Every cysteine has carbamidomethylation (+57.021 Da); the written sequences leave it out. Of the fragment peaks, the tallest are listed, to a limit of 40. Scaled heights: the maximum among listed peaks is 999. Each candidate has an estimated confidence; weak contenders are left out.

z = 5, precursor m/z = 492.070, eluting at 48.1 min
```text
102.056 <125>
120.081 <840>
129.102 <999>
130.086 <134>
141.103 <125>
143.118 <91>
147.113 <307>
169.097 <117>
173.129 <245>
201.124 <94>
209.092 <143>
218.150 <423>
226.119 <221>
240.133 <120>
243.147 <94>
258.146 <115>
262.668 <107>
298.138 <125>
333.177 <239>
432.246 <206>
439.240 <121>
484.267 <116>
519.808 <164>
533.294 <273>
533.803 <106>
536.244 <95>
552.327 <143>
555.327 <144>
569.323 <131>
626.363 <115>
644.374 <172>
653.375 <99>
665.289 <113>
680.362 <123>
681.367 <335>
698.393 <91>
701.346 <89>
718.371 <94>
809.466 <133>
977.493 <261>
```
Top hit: ARGPGLEKTGVAVN(deam)KPAEFTVDAK
Estimated confidence: favoured, 80%
Other contenders: ARGPGLEKTGVAVNKPAEFTVDAK via the M+1 peak - outside chance, 20%
The extra dalton could be deamidation or an isotope peak.
From protein: Filamin-A (FLNA, P21333)
Species: Homo sapiens
Precursor neutral mass: 2455.314 Da
Peak identities (top candidate):
```text
102.056 <125> [E immonium]
120.081 <840> [F immonium]
129.102 <999> [y1-H2O]
130.086 <134> [y1-NH3]
141.103 <125> [internal-PA-CO]
143.118 <91> [n/a]
147.113 <307> [y1]
169.097 <117> [internal-PA]
173.129 <245> [n/a]
201.124 <94> [y2-NH3]
209.092 <143> [n/a]
218.150 <423> [y2]
226.119 <221> [n/a]
240.133 <120> [n/a]
243.147 <94> [n/a]
258.146 <115> [y5-H2O++]
262.668 <107> [n/a]
298.138 <125> [internal-PAE]
333.177 <239> [y3]
432.246 <206> [y4]
439.240 <121> [b5]
484.267 <116> [b10++]
519.808 <164> [n/a]
533.294 <273> [y5]
533.803 <106> [b11++]
536.244 <95> [n/a]
552.327 <143> [b6]
555.327 <144> [n/a]
569.323 <131> [b12++]
626.363 <115> [n/a]
644.374 <172> [n/a]
653.375 <99> [a7]
665.289 <113> [n/a]
680.362 <123> [y6]
681.367 <335> [b7]
698.393 <91> [n/a]
701.346 <89> [n/a]
718.371 <94> [n/a]
809.466 <133> [b8]
977.493 <261> [y9]
```

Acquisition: The material is from Homo sapiens. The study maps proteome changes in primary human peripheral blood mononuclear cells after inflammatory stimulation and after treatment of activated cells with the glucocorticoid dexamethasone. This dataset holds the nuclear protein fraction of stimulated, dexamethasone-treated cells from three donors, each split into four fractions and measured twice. Protease: trypsin. Peptides were fragmented with HCD.